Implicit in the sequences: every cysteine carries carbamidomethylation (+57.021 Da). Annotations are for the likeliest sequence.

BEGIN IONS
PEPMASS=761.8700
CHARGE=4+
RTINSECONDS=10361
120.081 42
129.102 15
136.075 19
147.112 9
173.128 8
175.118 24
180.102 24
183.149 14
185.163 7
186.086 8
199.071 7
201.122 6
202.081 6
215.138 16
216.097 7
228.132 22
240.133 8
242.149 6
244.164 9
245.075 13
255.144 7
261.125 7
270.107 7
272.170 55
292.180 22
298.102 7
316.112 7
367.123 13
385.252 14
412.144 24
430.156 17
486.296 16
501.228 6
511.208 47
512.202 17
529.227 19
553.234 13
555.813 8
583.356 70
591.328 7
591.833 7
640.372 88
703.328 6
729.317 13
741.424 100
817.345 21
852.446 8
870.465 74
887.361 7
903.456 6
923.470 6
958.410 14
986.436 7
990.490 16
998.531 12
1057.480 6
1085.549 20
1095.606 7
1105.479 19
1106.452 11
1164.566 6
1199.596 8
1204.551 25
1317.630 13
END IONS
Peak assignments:
immonium F 120.081
y1 175.118
AN internal 186.086
NS internal 202.081
TL internal 215.138
SQ internal 216.097
LN internal 228.132
b2 245.075
y2-NH3 255.144
y2 272.170
y5^2 292.180
b3-H2O 298.102
b3 316.112
y3 385.252
b4-H2O 412.144
b4 430.156
y4 486.296
a5 501.228
b5-H2O 511.208
b5-NH3 512.202
b5 529.227
y5 583.356
y6 640.372
b7-H2O 729.317
y7 741.424
b15^2 817.345
y8-H2O 852.446
y8 870.465
y9 998.531
y10 1085.549
y11 1199.596
Matches:
1. EDANVFASAM[Oxidation]MHALEVLNSQETGPTLPR (0.45)
2. EDANVFASAMM[Oxidation]HALEVLNSQETGPTLPR (0.40)
These differ only in where the modification sits.

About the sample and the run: Organism of origin: Homo sapiens. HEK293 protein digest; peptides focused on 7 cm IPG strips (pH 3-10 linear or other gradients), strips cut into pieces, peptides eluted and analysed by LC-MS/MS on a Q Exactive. Experimental condition: run type: fraction series; strain: HEK293; material: cells; dose: 1 mg peptide; fraction: 02. The digesting enzyme was trypsin. Method used for fragmentation: HCD.